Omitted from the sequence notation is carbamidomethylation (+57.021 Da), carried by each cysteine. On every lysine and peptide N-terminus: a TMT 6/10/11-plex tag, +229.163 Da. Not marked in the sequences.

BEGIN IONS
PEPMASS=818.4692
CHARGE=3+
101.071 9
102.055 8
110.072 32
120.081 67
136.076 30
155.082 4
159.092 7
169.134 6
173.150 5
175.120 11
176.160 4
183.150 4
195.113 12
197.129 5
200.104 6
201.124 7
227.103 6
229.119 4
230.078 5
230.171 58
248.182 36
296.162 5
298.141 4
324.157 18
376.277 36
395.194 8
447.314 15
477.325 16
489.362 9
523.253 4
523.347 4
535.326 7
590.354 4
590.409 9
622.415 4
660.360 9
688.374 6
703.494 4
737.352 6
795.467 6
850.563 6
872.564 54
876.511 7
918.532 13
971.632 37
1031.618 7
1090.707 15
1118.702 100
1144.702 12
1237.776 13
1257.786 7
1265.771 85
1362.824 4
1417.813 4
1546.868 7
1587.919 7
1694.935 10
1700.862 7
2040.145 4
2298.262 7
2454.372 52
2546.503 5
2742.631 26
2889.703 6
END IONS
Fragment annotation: {"immonium F": 120.081, "intact tag": 230.171, "y(1)": 376.277, "b(4)": 918.532, "b(6)": 1144.702, "immonium E": 102.055, "b(5)": 1031.618, "b(7)": 1257.786, "b(9)": 1546.868, "y(2)": 523.347, "y(3)": 622.415, "b(8)": 1417.813}
Proposed peptide: TKDDIIICEIGDVFK - very high
Formula: C102[13C]12H188N21[15N]3O32S; Theoretical neutral mass: 2452.3856 Da; Precursor error: +0.1 ppm; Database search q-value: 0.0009; Protein match: Sorting and assembly machinery component 50 homolog (SAMM50, Q9Y512); Position in protein: 58-72; Precursor neutral mass: 2452.386 Da; Residues whose order the peaks leave open: T1-D4, I10-D12

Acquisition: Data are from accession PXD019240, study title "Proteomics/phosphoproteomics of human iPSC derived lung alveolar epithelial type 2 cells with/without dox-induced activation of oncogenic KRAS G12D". Sample from Homo sapiens. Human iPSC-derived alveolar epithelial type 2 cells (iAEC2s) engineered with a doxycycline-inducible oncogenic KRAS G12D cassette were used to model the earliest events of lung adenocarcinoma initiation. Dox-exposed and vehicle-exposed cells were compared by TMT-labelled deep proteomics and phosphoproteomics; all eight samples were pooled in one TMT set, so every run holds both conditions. Sample details: strain: iPSC line with NKX2-1 GFP and SFTPC tdTomato reporters; material: iPSC-derived alveolar epithelial type 2 cells; genotype: doxycycline-inducible KRAS G12D in AAVS1; extract: whole proteome; tmt mix: doxycycline vs vehicle. Protein digestion was performed with trypsin. Note that the instrument was Q Exactive HF-X. Where isotope peaks gave a fragment's charge, it was converted to its singly charged m/z.